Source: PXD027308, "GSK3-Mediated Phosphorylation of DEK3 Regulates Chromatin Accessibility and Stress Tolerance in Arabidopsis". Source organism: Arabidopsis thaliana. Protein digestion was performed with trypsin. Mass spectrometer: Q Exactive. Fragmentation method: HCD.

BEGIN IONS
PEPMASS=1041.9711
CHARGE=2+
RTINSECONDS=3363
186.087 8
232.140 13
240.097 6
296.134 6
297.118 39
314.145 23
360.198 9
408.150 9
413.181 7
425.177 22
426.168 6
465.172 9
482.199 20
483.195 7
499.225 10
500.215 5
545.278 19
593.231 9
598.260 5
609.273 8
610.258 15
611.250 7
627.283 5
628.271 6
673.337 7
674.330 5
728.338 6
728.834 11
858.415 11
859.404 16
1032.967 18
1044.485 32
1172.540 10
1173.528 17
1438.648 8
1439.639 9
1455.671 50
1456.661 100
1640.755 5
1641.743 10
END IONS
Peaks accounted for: 232.140 = y2 +GR, 360.198 = y3 +Q, 545.278 = y5 +GQ, 673.337 = y6 +Q, 859.404 = y8 +GQ(deam), 1044.485 = y10 +GQ, 1173.528 = y11 +E, 1456.661 = y13 +PW, 728.834 = y13++, 1641.743 = y15 +GQ, 186.087 = b2 +QG, 314.145 = b3 +Q, 499.225 = b5 +QG, 627.283 = b6 +Q, 1438.648 = y13-H2O, 1439.639 = y13-NH3, 296.134 = b3-H2O, 297.118 = b3-NH3, 425.177 = b4-NH3, 482.199 = b5-NH3, 609.273 = b6-H2O, 610.258 = b6-NH3, 1032.967 = parent-H2O++, 413.181 = internal PWE, 598.260 = internal PWEGQ
Possible identities:
#1 QGQQGQPWEGQGQ(deam)QGQQGR	low
#2 QGQQGQPWEGQ(deam)GQQGQQGR	very low
#3 QGQQGQPWEGQGQQ(deam)GQQGR	very low
Neutral mass: 2081.928 Da